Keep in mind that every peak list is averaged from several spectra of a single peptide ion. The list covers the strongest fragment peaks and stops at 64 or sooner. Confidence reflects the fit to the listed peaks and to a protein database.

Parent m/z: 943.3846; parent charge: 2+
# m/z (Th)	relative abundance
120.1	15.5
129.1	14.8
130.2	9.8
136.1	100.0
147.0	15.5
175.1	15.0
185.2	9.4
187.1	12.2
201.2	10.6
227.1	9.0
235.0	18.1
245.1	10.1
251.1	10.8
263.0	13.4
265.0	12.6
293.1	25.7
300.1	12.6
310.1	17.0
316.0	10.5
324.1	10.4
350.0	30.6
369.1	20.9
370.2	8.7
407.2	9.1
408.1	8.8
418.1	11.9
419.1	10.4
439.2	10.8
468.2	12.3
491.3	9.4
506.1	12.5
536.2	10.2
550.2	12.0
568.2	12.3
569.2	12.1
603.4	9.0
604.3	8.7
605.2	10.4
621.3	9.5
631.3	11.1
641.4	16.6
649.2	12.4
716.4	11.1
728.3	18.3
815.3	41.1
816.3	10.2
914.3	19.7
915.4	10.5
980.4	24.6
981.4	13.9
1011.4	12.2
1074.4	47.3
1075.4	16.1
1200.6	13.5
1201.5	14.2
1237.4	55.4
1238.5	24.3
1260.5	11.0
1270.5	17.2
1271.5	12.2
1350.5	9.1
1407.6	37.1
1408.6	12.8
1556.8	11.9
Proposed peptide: ADYEGLYC[+57.0215]VSC[+57.0215]EEYK
Certainty: almost certain, 99%
Modified residues: carbamidomethylation on C8 and carbamidomethylation on C11
Monoisotopic mass: 1884.7546 Da
Matched intensity: 56%
Order not fixed by the main ion series: A1-D2
Peak identities: 129.1 (y(1)-H2O) | 136.1 (immonium Y) | 147.0 (y(1)) | 187.1 (b(2)) | 293.1 (y(2)-NH3) | 310.1 (y(2)) | 350.0 (b(3)) | 439.2 (y(3)) | 536.2 (b(5)) | 550.2 (y(4)-H2O) | 568.2 (y(4)) | 621.3 (a(6)) | 631.3 (b(6)-H2O) | 649.2 (b(6)) | 728.3 (y(5)) | 815.3 (y(6)) | 816.3 (y(6) M+1) | 914.3 (y(7)) | 915.4 (y(7) M+1) | 1074.4 (y(8)) | 1075.4 (y(8) M+1) | 1237.4 (y(9)) | 1238.5 (y(9) M+1) | 1350.5 (y(10)) | 1407.6 (y(11)) | 1408.6 (y(11) M+1)

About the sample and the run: Sample source (organism): Zea mays. MS/MS fragmentation: HCD. Fragment m/z values are accurate only to about 0.5.